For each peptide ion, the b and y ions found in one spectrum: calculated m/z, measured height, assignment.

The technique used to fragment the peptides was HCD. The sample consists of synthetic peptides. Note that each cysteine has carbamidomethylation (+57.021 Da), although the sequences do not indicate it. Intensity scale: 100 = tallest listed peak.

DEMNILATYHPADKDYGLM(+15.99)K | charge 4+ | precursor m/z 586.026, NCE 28
147.113	7	y1
245.077	100	b2
376.117	10	b3
430.876	3	y11^3
435.723	2	y7^2
464.254	4	y4
485.231	2	y12^3
490.160	17	b4
493.237	3	y8^2
518.913	13	y13^3
542.592	28	y14^3
577.282	29	y10^2
580.287	53	y15^3
603.244	12	b5
617.982	10	y16^3
627.317	11	y5
645.811	12	y11^2
655.996	4	y17^3
699.676	13	y18^3
727.343	16	y12^2
742.344	5	y6
777.867	42	y13^2
813.385	98	y14^2
869.927	82	y15^2
870.439	71	y7
926.469	20	y16^2
983.491	9	y17^2
1153.556	8	y10

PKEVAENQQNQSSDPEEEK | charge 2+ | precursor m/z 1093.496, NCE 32
226.155	16	b2
276.155	6	y2
355.198	16	b3
454.266	8	b4
631.293	100	y5
654.346	7	b6
746.320	6	y6
768.389	5	b7
896.447	5	b8
920.384	9	y8
1162.486	8	y10
1532.646	6	y13
1555.698	36	b14
1732.726	6	y15

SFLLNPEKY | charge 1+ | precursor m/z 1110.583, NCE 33
235.108	57	b2
310.176	67	y2
348.192	94	b3
439.219	10	y3
461.276	15	b4
536.271	100	y4
575.319	6	b5
650.314	19	y5
763.398	5	y6

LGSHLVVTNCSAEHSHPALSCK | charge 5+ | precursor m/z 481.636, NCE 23
147.113	16	y1
304.182	15	b6^2
338.178	100	y6^2
394.175	11	y3
395.204	44	b4
495.219	13	y13^3
507.260	18	y4
508.288	14	b5
518.753	21	y9^2
533.233	19	y14^3
566.916	41	y15^3
577.274	26	b16^3
583.275	17	y10^2
599.938	54	y16^3
607.356	28	b6
618.793	44	y11^2
632.961	21	y17^3
633.304	34	b18^3
662.309	69	y12^2
675.349	14	y6
706.425	15	b7
742.324	35	y13^2
799.346	24	y14^2
849.870	14	y15^2